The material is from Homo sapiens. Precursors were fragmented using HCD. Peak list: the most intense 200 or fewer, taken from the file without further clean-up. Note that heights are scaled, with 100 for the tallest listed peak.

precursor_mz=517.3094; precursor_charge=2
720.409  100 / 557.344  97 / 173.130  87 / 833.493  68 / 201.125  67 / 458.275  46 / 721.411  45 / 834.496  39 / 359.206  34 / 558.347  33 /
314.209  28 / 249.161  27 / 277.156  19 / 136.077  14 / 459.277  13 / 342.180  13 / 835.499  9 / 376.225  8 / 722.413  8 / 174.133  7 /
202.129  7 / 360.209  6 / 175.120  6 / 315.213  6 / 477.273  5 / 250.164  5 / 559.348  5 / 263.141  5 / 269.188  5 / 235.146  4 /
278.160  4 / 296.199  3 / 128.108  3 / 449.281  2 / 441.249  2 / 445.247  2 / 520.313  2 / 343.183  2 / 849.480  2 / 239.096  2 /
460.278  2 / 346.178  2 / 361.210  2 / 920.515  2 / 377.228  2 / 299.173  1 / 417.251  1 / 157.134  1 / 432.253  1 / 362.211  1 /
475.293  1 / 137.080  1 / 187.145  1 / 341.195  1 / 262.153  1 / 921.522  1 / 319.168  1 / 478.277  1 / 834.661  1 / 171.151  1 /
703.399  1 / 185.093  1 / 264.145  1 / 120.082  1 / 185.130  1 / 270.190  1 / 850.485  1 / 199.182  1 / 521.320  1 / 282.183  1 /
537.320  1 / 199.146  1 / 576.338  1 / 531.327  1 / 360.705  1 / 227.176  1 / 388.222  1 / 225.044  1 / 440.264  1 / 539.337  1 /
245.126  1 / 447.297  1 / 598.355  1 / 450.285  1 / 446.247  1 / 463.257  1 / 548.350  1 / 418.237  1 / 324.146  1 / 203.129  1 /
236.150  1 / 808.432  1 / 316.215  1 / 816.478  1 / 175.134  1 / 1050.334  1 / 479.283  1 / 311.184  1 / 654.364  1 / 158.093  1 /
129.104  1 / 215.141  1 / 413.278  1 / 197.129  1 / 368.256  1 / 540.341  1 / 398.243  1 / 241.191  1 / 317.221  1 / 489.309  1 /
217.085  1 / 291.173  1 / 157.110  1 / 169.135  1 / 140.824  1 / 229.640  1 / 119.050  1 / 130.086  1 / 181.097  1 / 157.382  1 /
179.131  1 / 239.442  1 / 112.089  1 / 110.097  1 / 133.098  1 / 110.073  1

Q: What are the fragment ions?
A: 175.120 y1 +R, 262.153 y2 +S, 359.206 y3 +P, 458.275 y4 +V, 229.640 y4(2+), 557.344 y5 +V, 720.409 y6 +Y, 360.705 y6(2+), 833.493 y7 +L, 417.251 y7(2+), 201.125 b2 +SI, 314.209 b3 +L, 477.273 b4 +Y, 576.338 b5 +V, 157.110 y1-H2O, 158.093 y1-NH3, 245.126 y2-NH3, 341.195 y3-H2O, 342.180 y3-NH3, 440.264 y4-H2O, 441.249 y4-NH3, 539.337 y5-H2O, 296.199 b3-H2O, 173.130 a2, 449.281 a4, 548.350 a5, 169.135 internal VP-CO, 171.151 internal VV-CO, 185.093 internal PS, 197.129 internal VP, 199.146 internal VV, 199.182 internal IL-CO, 227.176 internal IL, 235.146 internal YV-CO, 249.161 internal LY-CO, 263.141 internal YV, 277.156 internal LY, 362.211 internal YVV, 376.225 internal LYV, 475.293 internal LYVV, 489.309 internal ILYV, 112.089 R-NH3 immonium, 136.077 Y immonium, 137.080 Y immonium iso1, 174.133 a2 iso1, 202.129 b2 iso1, 203.129 b2 iso2, 236.150 internal YV-CO iso1, 250.164 internal LY-CO iso1, 264.145 internal YV iso1, 278.160 internal LY iso1, 315.213 b3 iso1, 316.215 b3 iso2, 343.183 y3-NH3 iso1, 360.209 y3 iso1, 361.210 y3 iso2, 377.228 internal LYV iso1, 450.285 a4 iso1, 459.277 y4 iso1, 460.278 y4 iso2, 478.277 b4 iso1, 479.283 b4 iso2, 540.341 y5-H2O iso1, 558.347 y5 iso1, 559.348 y5 iso2, 721.411 y6 iso1, 722.413 y6 iso2, 834.496 y7 iso1, 835.499 y7 iso2

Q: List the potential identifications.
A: SILYVVPSR
How sure: 99%